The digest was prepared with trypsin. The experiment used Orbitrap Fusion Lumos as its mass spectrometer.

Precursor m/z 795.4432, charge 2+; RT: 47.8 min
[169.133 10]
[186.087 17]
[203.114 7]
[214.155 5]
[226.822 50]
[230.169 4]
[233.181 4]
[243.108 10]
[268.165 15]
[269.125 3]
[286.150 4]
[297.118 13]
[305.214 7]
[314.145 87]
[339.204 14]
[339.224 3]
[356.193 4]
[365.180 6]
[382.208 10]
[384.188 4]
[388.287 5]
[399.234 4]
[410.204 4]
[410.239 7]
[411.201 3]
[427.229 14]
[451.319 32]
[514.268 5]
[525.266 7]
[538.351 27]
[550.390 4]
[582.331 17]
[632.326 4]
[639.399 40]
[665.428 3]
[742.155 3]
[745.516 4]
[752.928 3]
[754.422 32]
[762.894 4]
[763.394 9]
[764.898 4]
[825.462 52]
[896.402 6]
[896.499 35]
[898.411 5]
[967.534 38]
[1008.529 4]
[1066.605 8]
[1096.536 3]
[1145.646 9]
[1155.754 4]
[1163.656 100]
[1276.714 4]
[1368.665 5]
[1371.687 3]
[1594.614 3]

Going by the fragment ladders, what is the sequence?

In neutral form, the 2+ precursor at m/z 795.4432 has a mass of 1588.872 Da.

The y series is read from the C-terminus and starts from water plus a proton (19.018):
y1 451.319: +432.301 = K(+304.21)
y2 538.351: +87.032 = S
y3 639.399: +101.048 = T
y4 754.422: +115.023 = D
y5 825.462: +71.040 = A
y6 896.499: +71.037 = A
y7 967.534: +71.035 = A
y8 1066.605: +99.071 = V
y9 1163.656: +97.051 = P
Mass difference, last y ion to MH+: 426.22 = a gap that this step does not resolve

b ions, from the N-terminus, starting at a proton (1.007):
b2 186.087: +185.080 = possibly A + N, or G + Q (order not shown)
b3 314.145: +128.058 = Q
b4 427.229: +113.084 = L/I

What the steps support is (185.080 Da)QLPVAAADTSK[TMTpro]; they leave the rest open. Read L as L or I.

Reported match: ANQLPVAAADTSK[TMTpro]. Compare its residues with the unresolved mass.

- AN: calculated 185.080, observed 185.080
Whole peptide: calculated 1588.875 Da, measured 1588.872.

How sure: 99%
Labelled peaks:
b2	186.087
internal-NQ	243.108
internal-PVA	268.165
a3	286.150
b3-NH3	297.118
whole tag	305.214
b3	314.145
internal-QLP	339.204
internal-NQL	356.193
a4	399.234
b4-NH3	410.204
internal-PVAAA	410.239
b4	427.229
y1	451.319
internal-PVAAAD	525.266
y2	538.351
y9++	582.331
y3	639.399
y4	754.422
y5	825.462
y6	896.499
y7	967.534
y8	1066.605
y9-H2O	1145.646
y9	1163.656